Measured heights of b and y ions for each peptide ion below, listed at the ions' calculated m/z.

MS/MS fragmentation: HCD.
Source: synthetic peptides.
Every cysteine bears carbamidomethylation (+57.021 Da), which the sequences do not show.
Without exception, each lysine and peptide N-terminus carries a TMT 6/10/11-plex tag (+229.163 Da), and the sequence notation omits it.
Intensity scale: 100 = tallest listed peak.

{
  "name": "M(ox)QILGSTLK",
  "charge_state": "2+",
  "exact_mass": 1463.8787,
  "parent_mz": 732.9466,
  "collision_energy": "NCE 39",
  "mz_array": [376.276, 377.206, 489.360, 505.264, 590.407, 618.348, 677.440, 731.432, 734.461, 788.454, 847.545, 960.629, 1088.688],
  "intensity_array": [100, 18, 44, 15, 24, 6, 22, 2, 61, 19, 35, 13, 9],
  "ann": ["y1+", "b1+", "y2+", "b2+", "y3+", "b3+", "y4+", "b4+", "y5+", "b5+", "y6+", "y7+", "y8+"]
}

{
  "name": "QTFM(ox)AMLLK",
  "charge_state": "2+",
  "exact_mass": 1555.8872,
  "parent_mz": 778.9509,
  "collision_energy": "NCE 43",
  "mz_array": [358.229, 376.276, 459.276, 489.360, 602.444, 606.345, 733.484, 753.380, 804.521, 824.417, 955.458],
  "intensity_array": [100, 92, 57, 45, 26, 37, 15, 6, 16, 5, 4],
  "ann": ["b1+", "y1+", "b2+", "y2+", "y3+", "b3+", "y4+", "b4+", "y5+", "b5+", "b6+"]
}

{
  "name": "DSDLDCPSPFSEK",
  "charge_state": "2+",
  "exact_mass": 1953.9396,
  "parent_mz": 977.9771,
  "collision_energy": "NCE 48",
  "mz_array": [345.197, 376.276, 432.229, 505.318, 547.256, 592.350, 660.340, 739.419, 775.367, 836.472, 923.504, 935.398],
  "intensity_array": [54, 31, 16, 7, 100, 12, 9, 3, 40, 7, 1, 3],
  "ann": ["b1+", "y1+", "b2+", "y2+", "b3+", "y3+", "b4+", "y4+", "b5+", "y5+", "y6+", "b6+"]
}

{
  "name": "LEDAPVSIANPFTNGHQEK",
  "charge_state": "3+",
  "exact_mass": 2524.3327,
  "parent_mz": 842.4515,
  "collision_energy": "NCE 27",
  "mz_array": [343.254, 376.276, 385.722, 414.232, 471.254, 505.318, 521.778, 587.324, 633.377, 643.838, 658.361, 700.860, 736.378, 770.436, 827.457, 854.482, 934.497, 941.514, 1042.548, 1054.598, 1125.635, 1239.678, 1286.669],
  "intensity_array": [24, 59, 29, 29, 29, 41, 29, 94, 59, 100, 59, 12, 12, 29, 47, 41, 18, 76, 29, 18, 29, 35, 18],
  "ann": ["b1+", "y1+", "y4++", "y5++", "y6++", "y2+", "y7++", "b3+", "y3+", "y9++", "b4+", "y10++", "y11++", "y4+", "y5+", "b6+", "y15++", "b7+", "y7+", "b8+", "b9+", "b10+", "y9+"]
}

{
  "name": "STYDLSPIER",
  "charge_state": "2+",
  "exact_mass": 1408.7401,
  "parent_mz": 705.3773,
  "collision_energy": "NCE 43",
  "mz_array": [175.119, 304.162, 317.202, 417.246, 418.250, 514.298, 581.313, 601.330, 696.340, 714.414, 809.424, 829.441, 896.456, 992.505, 993.509, 1093.552],
  "intensity_array": [100, 10, 26, 3, 20, 20, 13, 9, 94, 50, 18, 5, 20, 4, 2, 3],
  "ann": ["y1+", "y2+", "b1+", "y3+", "b2+", "y4+", "b3+", "y5+", "b4+", "y6+", "b5+", "y7+", "b6+", "y8+", "b7+", "y9+"]
}

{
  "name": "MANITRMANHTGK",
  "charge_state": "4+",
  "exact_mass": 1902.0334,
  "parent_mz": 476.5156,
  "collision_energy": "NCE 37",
  "mz_array": [336.206, 361.211, 376.276, 432.248, 433.297, 457.239, 458.765, 509.929, 524.286, 534.345, 546.291, 559.804, 616.826, 622.840, 659.375, 685.355, 760.422, 764.390, 771.922, 1232.644],
  "intensity_array": [1, 4, 13, 5, 64, 2, 6, 2, 3, 35, 23, 13, 100, 1, 8, 4, 2, 2, 2, 3],
  "ann": ["y4++", "b1+", "y1+", "b2+", "y2+", "b10+++", "b6++", "b12+++", "b7++", "y3+", "b3+", "b8++", "b9++", "y9++", "b4+", "b10++", "b5+", "b12++", "y12++", "b9+"]
}

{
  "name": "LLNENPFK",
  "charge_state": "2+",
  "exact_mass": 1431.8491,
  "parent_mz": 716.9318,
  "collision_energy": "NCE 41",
  "mz_array": [343.254, 376.276, 456.338, 523.344, 570.381, 620.397, 699.424, 734.440, 813.467, 863.482, 910.520, 977.525, 1057.588, 1090.609],
  "intensity_array": [99, 71, 41, 13, 37, 100, 41, 23, 43, 9, 5, 12, 3, 10],
  "ann": ["b1+", "y1+", "b2+", "y2+", "b3+", "y3+", "b4+", "y4+", "b5+", "y5+", "b6+", "y6+", "b7+", "y7+"]
}

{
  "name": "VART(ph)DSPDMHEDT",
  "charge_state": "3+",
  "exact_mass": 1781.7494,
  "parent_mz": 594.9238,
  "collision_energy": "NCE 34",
  "mz_array": [120.066, 235.092, 278.692, 369.199, 426.713, 470.229, 501.194, 576.268, 632.234, 641.789, 710.318, 844.314, 931.346],
  "intensity_array": [9, 5, 8, 22, 52, 28, 13, 100, 11, 83, 11, 8, 5],
  "ann": ["y1+", "y2+", "b3++", "b4++", "b5++", "b6++", "y4+", "b8++", "y5+", "b9++", "b10++", "y7+", "y8+"]
}

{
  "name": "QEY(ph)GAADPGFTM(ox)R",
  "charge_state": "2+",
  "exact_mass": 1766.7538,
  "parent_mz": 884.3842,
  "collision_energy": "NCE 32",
  "mz_array": [175.119, 358.229, 487.271, 724.345, 730.301, 787.323, 839.372, 858.360, 929.397, 1044.424, 1345.566],
  "intensity_array": [6, 8, 6, 64, 4, 2, 2, 4, 4, 100, 1],
  "ann": ["y1+", "b1+", "b2+", "y6+", "b3+", "b4+", "y7+", "b5+", "b6+", "b7+", "b10+"]
}

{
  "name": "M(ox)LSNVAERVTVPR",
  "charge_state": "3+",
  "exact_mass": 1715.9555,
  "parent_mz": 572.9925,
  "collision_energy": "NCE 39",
  "mz_array": [175.119, 186.124, 272.172, 364.232, 371.240, 377.206, 472.288, 490.290, 513.806, 570.828, 571.356, 577.322, 614.344, 670.886, 691.365, 790.433, 927.537, 990.513],
  "intensity_array": [100, 4, 53, 26, 11, 7, 46, 5, 5, 43, 46, 7, 35, 24, 24, 8, 9, 6],
  "ann": ["y1+", "y3++", "y2+", "y6++", "y3+", "b1+", "y4+", "b2+", "y9++", "y10++", "y5+", "b3+", "y11++", "y12++", "b4+", "b5+", "y8+", "b7+"]
}

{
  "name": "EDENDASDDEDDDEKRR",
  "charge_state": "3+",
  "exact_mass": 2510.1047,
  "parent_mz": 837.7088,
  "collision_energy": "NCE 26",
  "mz_array": [175.119, 344.743, 359.213, 409.264, 466.777, 474.240, 524.291, 581.804, 646.326, 703.839, 804.869, 832.352, 840.387, 1019.443, 1076.957, 1105.448, 1169.004, 1220.475, 1464.545, 1579.572, 1694.599],
  "intensity_array": [16, 7, 3, 26, 35, 7, 30, 5, 30, 26, 25, 100, 27, 6, 3, 14, 25, 12, 11, 10, 5],
  "ann": ["y1+", "y3++", "b1+", "y4++", "y5++", "b2+", "y6++", "y7++", "y8++", "y9++", "y11++", "b5+", "y12++", "y15++", "y16++", "b8+", "b16++", "b9+", "b11+", "b12+", "b13+"]
}

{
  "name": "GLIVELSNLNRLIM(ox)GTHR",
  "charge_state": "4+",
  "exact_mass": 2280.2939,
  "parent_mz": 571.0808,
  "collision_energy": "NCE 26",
  "mz_array": [175.119, 309.145, 400.276, 447.579, 470.247, 476.589, 513.360, 514.284, 557.301, 612.428, 613.843, 617.282, 670.864, 714.380, 741.471, 770.922, 776.475, 833.017, 835.444, 854.555, 941.587],
  "intensity_array": [2, 3, 7, 3, 4, 9, 48, 8, 29, 32, 22, 12, 43, 100, 65, 37, 7, 5, 30, 6, 4],
  "ann": ["y1+", "y5++", "b2+", "y11+++", "y4+", "y12+++", "b3+", "y13+++", "y9++", "b4+", "y10++", "y5+", "y11++", "y12++", "b5+", "y13++", "b12++", "b13++", "y14++", "b6+", "b7+"]
}

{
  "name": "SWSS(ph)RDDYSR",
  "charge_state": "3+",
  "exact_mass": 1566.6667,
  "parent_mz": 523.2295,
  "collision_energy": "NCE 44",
  "mz_array": [175.119, 262.151, 317.202, 406.188, 425.214, 503.282, 540.241, 590.314, 655.268],
  "intensity_array": [94, 23, 59, 5, 100, 30, 36, 5, 31],
  "ann": ["y1+", "y2+", "b1+", "y6++", "y3+", "b2+", "y4+", "b3+", "y5+"]
}